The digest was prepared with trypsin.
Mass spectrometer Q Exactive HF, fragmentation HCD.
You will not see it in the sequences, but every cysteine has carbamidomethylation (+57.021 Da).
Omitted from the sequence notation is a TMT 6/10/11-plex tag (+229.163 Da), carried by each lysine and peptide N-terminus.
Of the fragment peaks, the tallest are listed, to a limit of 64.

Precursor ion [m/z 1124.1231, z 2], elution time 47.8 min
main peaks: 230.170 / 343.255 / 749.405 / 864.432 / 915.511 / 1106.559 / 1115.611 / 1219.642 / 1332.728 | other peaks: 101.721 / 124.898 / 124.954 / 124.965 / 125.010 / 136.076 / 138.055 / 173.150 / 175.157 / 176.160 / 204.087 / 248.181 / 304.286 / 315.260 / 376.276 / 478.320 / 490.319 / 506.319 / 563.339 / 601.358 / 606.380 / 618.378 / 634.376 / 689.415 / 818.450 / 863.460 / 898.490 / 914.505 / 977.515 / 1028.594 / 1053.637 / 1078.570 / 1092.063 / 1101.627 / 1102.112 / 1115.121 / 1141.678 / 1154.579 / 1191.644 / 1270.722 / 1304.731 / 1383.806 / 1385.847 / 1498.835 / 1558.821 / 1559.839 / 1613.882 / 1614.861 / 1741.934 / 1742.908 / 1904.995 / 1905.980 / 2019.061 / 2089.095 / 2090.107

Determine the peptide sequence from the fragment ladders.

In neutral form, the 2+ precursor at m/z 1124.1231 has a mass of 2246.232 Da.

y ladder (C-terminus first), start = water + proton (19.018):
y1 376.276: +357.258 = K(+229.16)
y2 490.319: +114.043 = N
y3 618.378: +128.059 = Q
y4 689.415: +71.037 = A
y5 818.450: +129.035 = E
y6 915.511: +97.061 = P
y7 1028.594: +113.083 = L/I
y8 1141.678: +113.084 = L/I
y9 1270.722: +129.044 = E
y10 1383.806: +113.084 = L/I
y11 1498.835: +115.029 = D
y(n) 1741.934: +243.099 = a gap (could be D + Q, or E + N, or G + W, in either order)
y(n) 1904.995: +163.061 = Y
Delta mass, final y ion to intact peptide (MH+): 342.24 = L/I with the terminal +229.16

b ions: N-terminus first, starting mass one proton (1.007):
b1 343.255: +342.248 = L/I with the terminal +229.16
b2 506.319: +163.064 = Y
b3 563.339: +57.020 = G
b4 634.376: +71.037 = A
b5 749.405: +115.029 = D
b6 864.432: +115.027 = D
b7 977.515: +113.083 = L/I
b8 1106.559: +129.044 = E
b9 1219.642: +113.083 = L/I
b10 1332.728: +113.086 = L/I
b12 1558.821: +226.093 = a gap (could be E + P, in either order)

The peptide matched here is IYGADDIELLPEAQNK; its mass is calculated as 2246.220 Da. The ladders do not distinguish L from I.

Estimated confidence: 99%
Matched peaks:
- immonium Y, 136.076
- cleaved tag, 230.170
- a1, 315.260
- b1, 343.255
- y1, 376.276
- a2, 478.320
- y2, 490.319
- b2, 506.319
- b3, 563.339
- a4, 606.380
- y3, 618.378
- b4, 634.376
- y4, 689.415
- b5, 749.405
- y5, 818.450
- b6, 864.432
- y6-NH3, 898.490
- y6, 915.511
- b7, 977.515
- y7, 1028.594
- a8, 1078.570
- b8, 1106.559
- precursor-H2O^2+, 1115.121
- precursor-NH3^2+, 1115.611
- y8, 1141.678
- a9, 1191.644
- b9, 1219.642
- y9, 1270.722
- a10, 1304.731
- b10, 1332.728
- y10, 1383.806
- y11, 1498.835
- b12, 1558.821
- y14, 1741.934
- y15, 1904.995